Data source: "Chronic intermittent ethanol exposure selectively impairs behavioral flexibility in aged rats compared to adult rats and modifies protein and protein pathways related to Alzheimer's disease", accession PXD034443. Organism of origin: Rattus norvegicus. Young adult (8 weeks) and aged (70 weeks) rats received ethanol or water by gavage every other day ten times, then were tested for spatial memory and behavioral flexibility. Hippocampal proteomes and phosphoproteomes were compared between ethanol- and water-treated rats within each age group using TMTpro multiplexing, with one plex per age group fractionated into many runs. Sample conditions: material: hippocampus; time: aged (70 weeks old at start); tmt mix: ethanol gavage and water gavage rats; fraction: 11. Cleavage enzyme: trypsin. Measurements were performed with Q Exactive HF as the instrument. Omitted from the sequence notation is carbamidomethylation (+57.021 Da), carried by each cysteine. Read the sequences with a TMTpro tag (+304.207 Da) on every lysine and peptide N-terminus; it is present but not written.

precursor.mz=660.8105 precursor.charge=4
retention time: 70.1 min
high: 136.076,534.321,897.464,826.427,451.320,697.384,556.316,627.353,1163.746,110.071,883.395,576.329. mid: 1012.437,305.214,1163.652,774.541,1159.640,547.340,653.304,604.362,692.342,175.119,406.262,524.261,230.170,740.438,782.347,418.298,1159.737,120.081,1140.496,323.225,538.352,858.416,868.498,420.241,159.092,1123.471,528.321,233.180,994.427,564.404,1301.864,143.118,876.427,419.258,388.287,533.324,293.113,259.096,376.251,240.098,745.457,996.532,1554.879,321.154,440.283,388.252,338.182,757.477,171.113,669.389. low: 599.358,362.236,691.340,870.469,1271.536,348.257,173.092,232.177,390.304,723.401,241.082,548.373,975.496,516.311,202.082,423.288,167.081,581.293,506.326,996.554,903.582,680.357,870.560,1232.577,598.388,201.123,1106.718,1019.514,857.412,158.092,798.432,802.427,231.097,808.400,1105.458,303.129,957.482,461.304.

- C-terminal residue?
  Arginine, i.e. R.

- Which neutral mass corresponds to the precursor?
  2639.213 Da = 4 × (m/z − 1.00728).

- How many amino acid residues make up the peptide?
  Number of residues: 19.

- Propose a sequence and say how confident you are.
  1. TQYEAVATSNMQETEEWYR | 0.99

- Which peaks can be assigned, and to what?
  136.076 (imm Y) | 158.092 (y1-17) | 159.092 (imm W) | 175.119 (y1) | 303.129 (internal TSN) | 305.214 (whole tag) | 321.154 (y2-17) | 338.182 (y2) | 406.262 (b1) | 506.326 (a2) | 516.311 (b2-18) | 524.261 (y3) | 534.321 (b2) | 653.304 (y4) | 669.389 (a3) | 680.357 (b3-17) | 697.384 (b3) | 782.347 (y5) | 798.432 (a4) | 826.427 (b4) | 883.395 (y6) | 897.464 (b5) | 994.427 (y7-18) | 996.532 (b6) | 1012.437 (y7) | 1123.471 (y8-17) | 1140.496 (y8) | 1271.536 (y9)

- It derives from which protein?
  Glial fibrillary acidic protein (Gfap, P47819), residues 238 to 256.

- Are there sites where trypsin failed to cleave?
  None were missed.

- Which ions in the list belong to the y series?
  y1, y2, y3, y4, y5, y6, y7, y8 and y9.

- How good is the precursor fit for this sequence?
  The expected m/z is 660.8106, making the error -0.2 ppm.